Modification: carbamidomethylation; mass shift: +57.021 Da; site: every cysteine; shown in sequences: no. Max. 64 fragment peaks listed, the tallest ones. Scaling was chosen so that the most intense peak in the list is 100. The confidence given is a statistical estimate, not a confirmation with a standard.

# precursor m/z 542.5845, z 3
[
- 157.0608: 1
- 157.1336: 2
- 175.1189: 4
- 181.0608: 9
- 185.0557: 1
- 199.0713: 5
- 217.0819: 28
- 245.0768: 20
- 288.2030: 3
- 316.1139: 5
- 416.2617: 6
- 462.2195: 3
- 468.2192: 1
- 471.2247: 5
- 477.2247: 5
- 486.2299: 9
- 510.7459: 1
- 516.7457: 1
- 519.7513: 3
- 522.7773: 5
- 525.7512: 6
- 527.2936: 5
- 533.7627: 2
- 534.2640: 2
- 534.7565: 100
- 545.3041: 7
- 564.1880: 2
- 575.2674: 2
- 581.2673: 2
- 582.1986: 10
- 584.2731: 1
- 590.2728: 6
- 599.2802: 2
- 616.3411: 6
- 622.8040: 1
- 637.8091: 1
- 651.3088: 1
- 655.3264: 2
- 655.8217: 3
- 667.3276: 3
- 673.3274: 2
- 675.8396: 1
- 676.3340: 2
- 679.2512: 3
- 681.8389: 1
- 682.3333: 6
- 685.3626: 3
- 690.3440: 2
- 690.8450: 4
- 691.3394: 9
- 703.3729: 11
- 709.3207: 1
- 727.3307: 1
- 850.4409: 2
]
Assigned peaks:
- y1, 175.12
- a2, 217.08
- b2, 245.08
- y2, 288.20
- b3, 316.11
- y3, 416.26
- y9²⁺, 522.78
- y4-H2O, 527.29
- y4, 545.30
- b5-H2O, 564.19
- b5, 582.20
- y10-H2O²⁺, 590.27
- y10²⁺, 599.28
- y5, 616.34
- y11²⁺, 655.82
- b6, 679.25
- y12-H2O²⁺, 682.33
- y6-H2O, 685.36
- y12²⁺, 691.34
- y6, 703.37
- y7, 850.44
Interpretation: DEAIEPPFSAEQLR with an aluminium ion in place of three protons (+23.958 Da); the site is not settled - highly likely
Protein's organism: Saccharomyces cerevisiae
Neutral mass: 1624.732 Da

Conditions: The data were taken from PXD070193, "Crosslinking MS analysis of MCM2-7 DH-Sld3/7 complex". The sample originates from Saccharomyces cerevisiae. Recorded for this sample: run type: fraction series; material: purified MCM2-7 double hexamer-Sld3/Sld7 protein complex; treatment: BS3 crosslinking; dose: 5 mM BS3; extract: tryptic peptides, size exclusion enriched crosslinked peptides; fraction: SEC fraction 10. Digestion was done with trypsin. Data acquired on Orbitrap Fusion Lumos.